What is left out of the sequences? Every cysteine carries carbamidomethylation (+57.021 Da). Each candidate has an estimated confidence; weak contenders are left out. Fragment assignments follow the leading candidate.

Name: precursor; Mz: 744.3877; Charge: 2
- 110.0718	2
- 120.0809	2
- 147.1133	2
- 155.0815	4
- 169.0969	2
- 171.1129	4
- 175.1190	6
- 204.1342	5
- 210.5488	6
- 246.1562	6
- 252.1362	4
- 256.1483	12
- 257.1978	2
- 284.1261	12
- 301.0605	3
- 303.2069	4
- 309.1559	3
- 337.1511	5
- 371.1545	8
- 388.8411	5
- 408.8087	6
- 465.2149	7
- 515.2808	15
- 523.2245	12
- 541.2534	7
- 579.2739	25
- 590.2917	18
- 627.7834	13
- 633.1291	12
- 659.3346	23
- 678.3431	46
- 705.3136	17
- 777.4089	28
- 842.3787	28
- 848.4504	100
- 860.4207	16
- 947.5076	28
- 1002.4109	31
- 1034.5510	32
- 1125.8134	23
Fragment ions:
mz,ion
147.1133,y1
155.0815,internal PG
169.0969,internal AP
171.1129,b2
204.1342,y2
284.1261,internal PGE
371.1545,internal PGES
541.2534,b6
579.2739,y7
659.3346,y15++
678.3431,y8
777.4089,y9
848.4504,y10
947.5076,y11
1034.5510,y12
ID: VAPGESVAVVGSSGSGK, probability 99%
Molecular formula: C62H106N18O24
Monoisotopic mass: 1486.7627 Da
Bond coverage: 9 of 16
Protein's organism: Chlamydomonas reinhardtii
Observed mass: 1486.761 Da
Stretches of unproven order: V1-A2, P3-E5, G11-S15

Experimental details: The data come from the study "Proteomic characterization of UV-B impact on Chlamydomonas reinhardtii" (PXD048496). The sample under study is from Chlamydomonas reinhardtii. Recorded for this sample: material: cells, membrane-enriched pellet; treatment: control (UV-B blocked); time: 16 h; medium: High Salt Medium. The peptides come from proteins digested with trypsin. Acquisition was done on Q Exactive HF.